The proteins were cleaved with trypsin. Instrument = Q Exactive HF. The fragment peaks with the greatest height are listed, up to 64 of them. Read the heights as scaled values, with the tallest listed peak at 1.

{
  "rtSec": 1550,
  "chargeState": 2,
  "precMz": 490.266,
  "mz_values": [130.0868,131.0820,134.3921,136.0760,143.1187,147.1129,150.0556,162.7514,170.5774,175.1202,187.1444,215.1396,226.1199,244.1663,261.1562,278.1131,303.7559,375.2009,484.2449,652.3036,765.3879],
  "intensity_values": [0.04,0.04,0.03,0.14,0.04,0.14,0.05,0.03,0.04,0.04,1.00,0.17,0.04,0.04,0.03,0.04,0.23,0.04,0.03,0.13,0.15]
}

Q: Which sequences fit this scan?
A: TLIYNNNK (99%)

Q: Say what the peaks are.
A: 130.0868 is y1-NH3, 136.0760 is immonium Y, 147.1129 is y1, 187.1444 is a2, 215.1396 is b2, 261.1562 is y2, 278.1131 is int(YN), 375.2009 is y3, 652.3036 is y5, 765.3879 is y6

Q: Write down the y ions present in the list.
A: y1, y2, y3, y5 and y6.

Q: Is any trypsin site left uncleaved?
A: There are none.

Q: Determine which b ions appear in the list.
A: b2.